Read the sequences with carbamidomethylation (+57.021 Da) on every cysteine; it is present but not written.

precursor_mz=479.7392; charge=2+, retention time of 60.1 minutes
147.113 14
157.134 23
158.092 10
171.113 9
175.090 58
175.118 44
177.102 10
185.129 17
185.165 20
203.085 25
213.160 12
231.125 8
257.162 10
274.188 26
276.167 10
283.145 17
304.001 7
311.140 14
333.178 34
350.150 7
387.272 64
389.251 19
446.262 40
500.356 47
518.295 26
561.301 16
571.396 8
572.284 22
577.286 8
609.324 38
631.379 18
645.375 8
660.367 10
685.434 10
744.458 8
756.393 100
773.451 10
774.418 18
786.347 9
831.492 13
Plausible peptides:
- AMFYIGEK (confidence 0.99)
Mods: none
Theoretical neutral mass: 957.4630 Da
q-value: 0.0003
Source protein: Thyroxine-binding globulin (SERPINA7, Q9TT36)
Residues whose order the peaks leave open: A1-M2, G6-E7
Interpreted peaks:
756.393 → y6
175.090 → a2
446.262 → y4
609.324 → y5
333.178 → y3
203.085 → b2
147.113 → y1
350.150 → b3
Probable second peptide in the scan: KHLEINPDHSIIETLR (4+, m/z 479.51): y1 175.118, y3 389.251, y4 518.295, y5 631.379, y6 744.458, y7 831.492

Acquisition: Source organism: Bos taurus. The sample: material: testes parenchyma. Protease used: trypsin. Instrument: Q Exactive, HCD.